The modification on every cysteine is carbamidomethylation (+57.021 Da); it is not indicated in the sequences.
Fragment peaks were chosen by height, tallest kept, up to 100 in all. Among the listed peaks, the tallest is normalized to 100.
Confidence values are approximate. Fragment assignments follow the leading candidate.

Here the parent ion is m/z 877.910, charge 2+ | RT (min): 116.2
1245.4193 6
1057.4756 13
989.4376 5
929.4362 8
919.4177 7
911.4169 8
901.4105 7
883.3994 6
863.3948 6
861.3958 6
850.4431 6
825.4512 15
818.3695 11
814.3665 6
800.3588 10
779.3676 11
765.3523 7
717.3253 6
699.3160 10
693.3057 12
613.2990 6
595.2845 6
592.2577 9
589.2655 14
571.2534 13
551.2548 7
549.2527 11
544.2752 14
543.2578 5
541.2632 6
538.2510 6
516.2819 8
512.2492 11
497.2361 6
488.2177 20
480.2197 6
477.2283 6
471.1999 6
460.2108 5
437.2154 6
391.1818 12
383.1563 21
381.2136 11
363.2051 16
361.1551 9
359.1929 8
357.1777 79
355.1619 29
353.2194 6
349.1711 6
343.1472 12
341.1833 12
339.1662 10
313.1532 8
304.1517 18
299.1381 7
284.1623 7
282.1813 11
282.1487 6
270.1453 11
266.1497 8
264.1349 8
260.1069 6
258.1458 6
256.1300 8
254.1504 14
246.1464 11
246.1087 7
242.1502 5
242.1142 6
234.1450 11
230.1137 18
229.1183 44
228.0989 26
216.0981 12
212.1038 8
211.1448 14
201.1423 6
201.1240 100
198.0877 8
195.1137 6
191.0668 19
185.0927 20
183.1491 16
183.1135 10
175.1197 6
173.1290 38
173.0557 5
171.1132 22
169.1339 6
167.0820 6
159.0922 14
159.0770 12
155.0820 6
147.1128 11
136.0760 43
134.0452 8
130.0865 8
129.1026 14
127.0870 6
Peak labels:
mz,ion
134.0452,y1 +D
191.0668,y2 +G
304.1517,y3 +L
391.1818,y4 +S
549.2527,y6 +SA
229.1183,b2 +DI
357.1777,b3 +Q
488.2177,b4 +M
589.2655,b5 +T
717.3253,b6 +Q
818.3695,b7 +T
919.4177,b8 +T
173.0557,y2-H2O
339.1662,b3-H2O
571.2534,b5-H2O
699.3160,b6-H2O
800.3588,b7-H2O
901.4105,b8-H2O
201.1240,a2
228.0989,internal-SAS-H2O
246.1087,internal-SAS
258.1458,internal-SLG
359.1929,internal-SLSA
361.1551,internal-QMT
Likeliest peptide: DIQMTQTTSSLSASLGD
Reliability: confident
PTMs: none
Monoisotopic mass: 1753.8040 Da
Matched intensity: 37%
Cleavages seen: 12 of 16
Peptide ends: one end was not made by the enzyme
Order not shown by the fragments: D1-I2, S9-L11, S12-A13

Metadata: Digestion: trypsin. Instrument: Q Exactive HF (fragmentation by HCD).